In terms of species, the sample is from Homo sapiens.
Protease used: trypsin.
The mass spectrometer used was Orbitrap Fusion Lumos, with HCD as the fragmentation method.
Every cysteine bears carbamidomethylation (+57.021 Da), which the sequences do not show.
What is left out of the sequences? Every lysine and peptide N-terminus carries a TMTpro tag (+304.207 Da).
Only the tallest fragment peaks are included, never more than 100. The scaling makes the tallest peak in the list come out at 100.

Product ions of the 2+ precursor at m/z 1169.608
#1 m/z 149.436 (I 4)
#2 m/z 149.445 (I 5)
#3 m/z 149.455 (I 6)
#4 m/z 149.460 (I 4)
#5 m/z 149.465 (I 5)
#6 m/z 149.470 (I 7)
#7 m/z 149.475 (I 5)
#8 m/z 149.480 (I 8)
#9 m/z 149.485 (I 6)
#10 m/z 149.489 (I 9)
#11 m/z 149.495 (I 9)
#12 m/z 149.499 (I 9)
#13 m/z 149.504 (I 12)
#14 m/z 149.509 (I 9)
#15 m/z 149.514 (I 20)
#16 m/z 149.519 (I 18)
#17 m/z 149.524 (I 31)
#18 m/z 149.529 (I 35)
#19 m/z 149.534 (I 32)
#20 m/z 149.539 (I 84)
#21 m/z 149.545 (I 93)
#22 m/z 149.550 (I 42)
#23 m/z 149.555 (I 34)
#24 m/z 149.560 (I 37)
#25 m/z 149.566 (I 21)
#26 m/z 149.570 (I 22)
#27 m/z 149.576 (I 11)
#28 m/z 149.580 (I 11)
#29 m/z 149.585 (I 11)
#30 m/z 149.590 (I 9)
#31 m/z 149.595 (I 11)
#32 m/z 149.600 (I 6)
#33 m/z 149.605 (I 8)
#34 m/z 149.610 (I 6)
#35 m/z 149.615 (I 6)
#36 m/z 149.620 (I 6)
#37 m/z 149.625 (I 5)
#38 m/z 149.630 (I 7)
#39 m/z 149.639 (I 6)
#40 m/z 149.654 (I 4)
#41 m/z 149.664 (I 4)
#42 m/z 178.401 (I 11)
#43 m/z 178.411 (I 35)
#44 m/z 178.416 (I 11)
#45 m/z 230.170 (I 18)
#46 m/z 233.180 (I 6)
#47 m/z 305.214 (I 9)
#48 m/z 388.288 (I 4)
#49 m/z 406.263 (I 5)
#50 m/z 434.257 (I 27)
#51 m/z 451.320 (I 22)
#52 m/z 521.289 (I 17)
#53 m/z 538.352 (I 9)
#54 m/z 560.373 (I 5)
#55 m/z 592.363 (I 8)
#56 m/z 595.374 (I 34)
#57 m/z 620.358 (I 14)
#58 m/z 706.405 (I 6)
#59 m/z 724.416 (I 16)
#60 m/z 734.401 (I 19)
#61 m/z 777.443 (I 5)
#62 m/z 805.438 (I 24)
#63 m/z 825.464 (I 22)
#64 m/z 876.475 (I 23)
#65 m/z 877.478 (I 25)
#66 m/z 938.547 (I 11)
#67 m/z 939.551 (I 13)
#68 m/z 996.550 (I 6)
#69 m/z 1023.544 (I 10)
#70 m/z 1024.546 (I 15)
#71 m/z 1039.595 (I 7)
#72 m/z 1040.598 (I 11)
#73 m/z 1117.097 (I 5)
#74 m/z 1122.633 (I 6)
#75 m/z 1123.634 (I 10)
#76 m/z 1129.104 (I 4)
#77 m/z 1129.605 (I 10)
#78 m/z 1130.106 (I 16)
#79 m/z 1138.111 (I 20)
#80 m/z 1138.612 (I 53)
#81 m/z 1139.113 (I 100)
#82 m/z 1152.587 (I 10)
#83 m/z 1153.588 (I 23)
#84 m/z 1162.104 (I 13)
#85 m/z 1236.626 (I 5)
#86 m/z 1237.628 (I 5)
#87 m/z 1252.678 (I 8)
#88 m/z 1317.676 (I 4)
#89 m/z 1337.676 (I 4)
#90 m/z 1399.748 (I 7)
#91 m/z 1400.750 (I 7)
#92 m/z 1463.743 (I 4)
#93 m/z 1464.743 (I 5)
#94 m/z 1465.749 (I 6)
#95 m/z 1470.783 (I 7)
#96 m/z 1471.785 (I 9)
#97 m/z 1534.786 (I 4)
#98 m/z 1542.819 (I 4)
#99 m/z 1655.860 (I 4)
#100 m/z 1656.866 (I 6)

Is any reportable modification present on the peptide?
Yes, oxidation on M9.

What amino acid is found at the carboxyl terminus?
Lysine, i.e. K.

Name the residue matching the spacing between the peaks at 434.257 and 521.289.
The spacing comes out at 87.032. That corresponds to serine (S), residue mass 87.032.

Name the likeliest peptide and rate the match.
ESVNAAFEM[+15.9949]TLTEGSK [confident]

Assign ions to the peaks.
mz,ion
451.32,y1
538.35,y2
595.37,y3
724.42,y4
825.46,y5
938.55,y6
1039.60,y7
434.26,b1
521.29,b2
620.36,b3
734.40,b4
805.44,b5
876.48,b6
1023.54,b7
1152.59,b8
706.41,y4-H2O
1122.63,y8-CH4SO
406.26,a1
592.36,a3
777.44,a5
305.21,whole tag
877.48,b6 iso1
939.55,y6 iso1

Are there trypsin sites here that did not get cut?
None.

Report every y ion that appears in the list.
y1, y2, y3, y4, y5, y6 and y7.

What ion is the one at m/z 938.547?
The signal at m/z 938.547 is annotated y6: the last 6 residues (LTEGSK), charge 1+.

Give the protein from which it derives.
Enoyl-CoA hydratase, mitochondrial (ECHS1, P30084), residues 242 to 257.